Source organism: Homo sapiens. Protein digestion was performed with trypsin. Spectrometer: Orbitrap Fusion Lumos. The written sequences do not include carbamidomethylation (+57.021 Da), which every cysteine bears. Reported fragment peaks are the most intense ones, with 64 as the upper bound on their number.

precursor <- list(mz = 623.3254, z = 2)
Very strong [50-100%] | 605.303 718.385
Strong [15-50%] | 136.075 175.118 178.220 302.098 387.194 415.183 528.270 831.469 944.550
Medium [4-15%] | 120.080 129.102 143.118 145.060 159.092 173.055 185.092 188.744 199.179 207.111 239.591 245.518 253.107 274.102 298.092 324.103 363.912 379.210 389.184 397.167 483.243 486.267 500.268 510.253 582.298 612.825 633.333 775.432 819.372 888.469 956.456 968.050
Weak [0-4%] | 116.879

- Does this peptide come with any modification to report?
  Affirmative: deamidation on N1.

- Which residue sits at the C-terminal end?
  It is arginine (R).

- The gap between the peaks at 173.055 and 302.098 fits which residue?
  Measured gap 129.043 versus residue mass 129.043: a match to glutamate (E).

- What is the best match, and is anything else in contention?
  1) N[+0.9840]GELLLPEGFR | 98%

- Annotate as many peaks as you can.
  imm F = 120.080; a2 = 145.060; b2 = 173.055; y1 = 175.118; a3 = 274.102; b3 = 302.098; y3 = 379.210; b4-H2O = 397.167; b4 = 415.183; a5 = 500.268; b5-H2O = 510.253; b5 = 528.270; y5 = 605.303; y6 = 718.385; y7 = 831.469; y8 = 944.550

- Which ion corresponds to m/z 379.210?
  The peak at m/z 379.210 belongs to y3, i.e. the last 3 residues (GFR), charge 1+.

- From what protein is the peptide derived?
  BTB/POZ domain-containing protein KCTD4 (KCTD4, Q8WVF5), residues 95 to 105.